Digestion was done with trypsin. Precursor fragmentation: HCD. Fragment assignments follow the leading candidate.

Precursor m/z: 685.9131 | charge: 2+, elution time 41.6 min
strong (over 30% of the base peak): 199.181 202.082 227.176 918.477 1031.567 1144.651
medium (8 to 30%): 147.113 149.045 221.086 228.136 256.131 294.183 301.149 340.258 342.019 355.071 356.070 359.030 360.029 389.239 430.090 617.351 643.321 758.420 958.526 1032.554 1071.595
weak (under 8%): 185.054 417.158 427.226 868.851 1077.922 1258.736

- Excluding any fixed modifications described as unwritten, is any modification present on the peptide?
  Negative.

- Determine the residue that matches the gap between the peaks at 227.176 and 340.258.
  The gap amounts to 113.082; the matching residue is leucine or isoleucine (L/I) at residue mass 113.084.

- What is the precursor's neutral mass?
  It is 1369.812 Da, since (m/z − 1.00728) × 2 gives that value.

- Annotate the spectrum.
  147.113 -> y_1, 389.239 -> y_3, 617.351 -> y_5, 918.477 -> y_8, 1031.567 -> y_9, 1144.651 -> y_10, 227.176 -> b_2, 340.258 -> b_3, 199.181 -> a_2

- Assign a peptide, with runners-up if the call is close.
  ILLLSDVDLLEK (0.99)

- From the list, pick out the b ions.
  b2 and b3.

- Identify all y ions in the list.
  y1, y3, y5, y8, y9 and y10.

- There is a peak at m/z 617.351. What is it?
  m/z 617.351 corresponds to y_5, i.e. the last 5 residues (DLLEK), charge 1+.